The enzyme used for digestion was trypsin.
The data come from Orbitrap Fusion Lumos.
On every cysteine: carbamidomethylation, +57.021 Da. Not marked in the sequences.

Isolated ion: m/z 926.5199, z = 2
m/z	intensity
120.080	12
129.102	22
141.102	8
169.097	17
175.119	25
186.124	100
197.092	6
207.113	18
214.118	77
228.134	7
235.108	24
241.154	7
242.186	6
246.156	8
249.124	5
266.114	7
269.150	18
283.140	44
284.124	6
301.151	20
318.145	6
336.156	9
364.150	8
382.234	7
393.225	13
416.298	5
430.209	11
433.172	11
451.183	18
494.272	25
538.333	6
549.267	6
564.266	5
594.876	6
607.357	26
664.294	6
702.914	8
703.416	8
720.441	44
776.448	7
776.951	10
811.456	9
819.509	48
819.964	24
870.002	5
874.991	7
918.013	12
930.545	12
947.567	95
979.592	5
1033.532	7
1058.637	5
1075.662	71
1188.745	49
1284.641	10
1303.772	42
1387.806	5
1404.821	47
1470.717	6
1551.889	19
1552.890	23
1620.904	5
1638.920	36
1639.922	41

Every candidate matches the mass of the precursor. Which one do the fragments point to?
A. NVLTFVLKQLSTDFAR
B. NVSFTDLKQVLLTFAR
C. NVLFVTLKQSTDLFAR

B = NVSFTDLKQVLLTFAR.

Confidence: 0.99
Peak assignments:
120.080  immonium F
175.119  y1
186.124  a2
197.092  b2-NH3
207.113  SF-CO internal
214.118  b2
228.134  QV internal
235.108  SF internal
242.186  LK internal
246.156  y2
249.124  FT internal
283.140  b3-H2O
284.124  b3-NH3
301.151  b3
318.145  SFT-H2O internal
336.156  SFT internal
364.150  FTD internal
393.225  y3
430.209  b4-H2O
451.183  SFTD internal
494.272  y4
538.333  y9^2
549.267  b5
594.876  y10^2
607.357  y5
664.294  b6
702.914  y12^2
703.416  y6-NH3
720.441  y6
776.448  y13^2
776.951  y13^2 iso1
811.456  y14-NH3^2
819.509  y7
819.964  y14^2
918.013  parent-NH3^2
930.545  y8-NH3
947.567  y8
1033.532  b9
1058.637  y9-NH3
1075.662  y9
1188.745  y10
1303.772  y11
1387.806  y12-NH3
1404.821  y12
1551.889  y13
1552.890  y13 iso1
1620.904  y14-H2O
1638.920  y14
1639.922  y14 iso1